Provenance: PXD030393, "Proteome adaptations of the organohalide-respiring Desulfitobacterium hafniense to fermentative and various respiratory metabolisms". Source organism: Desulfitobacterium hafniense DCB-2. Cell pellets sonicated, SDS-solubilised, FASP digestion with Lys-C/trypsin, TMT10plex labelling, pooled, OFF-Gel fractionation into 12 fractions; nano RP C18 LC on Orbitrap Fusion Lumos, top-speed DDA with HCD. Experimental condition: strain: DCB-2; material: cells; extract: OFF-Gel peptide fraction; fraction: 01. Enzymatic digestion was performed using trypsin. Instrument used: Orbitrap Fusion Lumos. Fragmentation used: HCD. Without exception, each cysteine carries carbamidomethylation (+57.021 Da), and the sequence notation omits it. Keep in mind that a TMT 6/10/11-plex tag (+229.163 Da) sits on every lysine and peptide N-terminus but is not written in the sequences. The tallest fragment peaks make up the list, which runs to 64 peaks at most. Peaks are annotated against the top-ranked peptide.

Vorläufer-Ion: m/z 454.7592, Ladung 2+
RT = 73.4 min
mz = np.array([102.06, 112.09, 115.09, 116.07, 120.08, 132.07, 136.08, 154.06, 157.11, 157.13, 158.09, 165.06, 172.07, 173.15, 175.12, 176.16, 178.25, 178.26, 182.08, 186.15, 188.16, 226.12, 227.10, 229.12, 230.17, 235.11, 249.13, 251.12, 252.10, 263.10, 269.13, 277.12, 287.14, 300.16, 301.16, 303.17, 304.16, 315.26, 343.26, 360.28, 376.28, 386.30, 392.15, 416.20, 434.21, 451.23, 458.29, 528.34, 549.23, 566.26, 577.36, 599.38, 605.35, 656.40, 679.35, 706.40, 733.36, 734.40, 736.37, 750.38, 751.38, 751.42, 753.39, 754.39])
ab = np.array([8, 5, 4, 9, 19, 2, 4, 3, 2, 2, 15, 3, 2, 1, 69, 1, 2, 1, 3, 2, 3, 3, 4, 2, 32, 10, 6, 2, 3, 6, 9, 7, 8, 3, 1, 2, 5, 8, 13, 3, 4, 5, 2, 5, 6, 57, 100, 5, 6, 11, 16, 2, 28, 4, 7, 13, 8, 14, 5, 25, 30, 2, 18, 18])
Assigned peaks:
| m/z | ion |
|---|---|
| 182.08 | y1 +Y |
| 566.26 | y6 |
| 343.26 | b1 +L |
| 528.34 | b3 +GQ |
| 599.38 | b4 +A |
| 656.40 | b5 +G |
| 235.11 | y2-H2O |
| 549.23 | y6-NH3 |
| 315.26 | a1 |
| 136.08 | Imm-Y |
| 230.17 | intact tag |
Match: LGQAGAY - tentative
Neutral mass: 907.504 Da